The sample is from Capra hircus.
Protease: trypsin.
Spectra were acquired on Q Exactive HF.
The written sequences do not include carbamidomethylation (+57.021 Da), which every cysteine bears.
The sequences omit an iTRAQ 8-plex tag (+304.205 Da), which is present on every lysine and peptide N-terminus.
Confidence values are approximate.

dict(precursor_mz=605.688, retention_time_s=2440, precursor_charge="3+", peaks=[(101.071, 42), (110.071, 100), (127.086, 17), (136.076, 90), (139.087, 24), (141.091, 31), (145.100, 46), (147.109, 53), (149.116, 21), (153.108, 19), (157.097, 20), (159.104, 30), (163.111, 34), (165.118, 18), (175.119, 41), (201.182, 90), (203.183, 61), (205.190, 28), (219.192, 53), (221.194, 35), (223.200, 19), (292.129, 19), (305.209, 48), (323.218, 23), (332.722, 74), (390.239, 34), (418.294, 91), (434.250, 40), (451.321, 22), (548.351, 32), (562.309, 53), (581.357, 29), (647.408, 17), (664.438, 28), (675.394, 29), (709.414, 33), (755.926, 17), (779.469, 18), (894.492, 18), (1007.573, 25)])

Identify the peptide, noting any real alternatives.
LYQVIDDGKR
Match confidence: 99%

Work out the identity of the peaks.
418.294 is b_1 | 136.076 is immonium Y | 332.722 is y_3²⁺ | 305.209 is tag ion | 101.071 is immonium Q | 175.119 is y_1 | 390.239 is y_4²⁺ | 709.414 is b_3 | 581.357 is b_2 | 664.438 is y_3 | 1007.573 is y_6 | 779.469 is y_4 | 894.492 is y_5 | 647.408 is y_3-NH3

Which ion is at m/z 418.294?
That's b_1 at m/z 418.294, in other words the first residue (L), charge 1+.

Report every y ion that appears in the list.
y1, y3, y4, y5 and y6.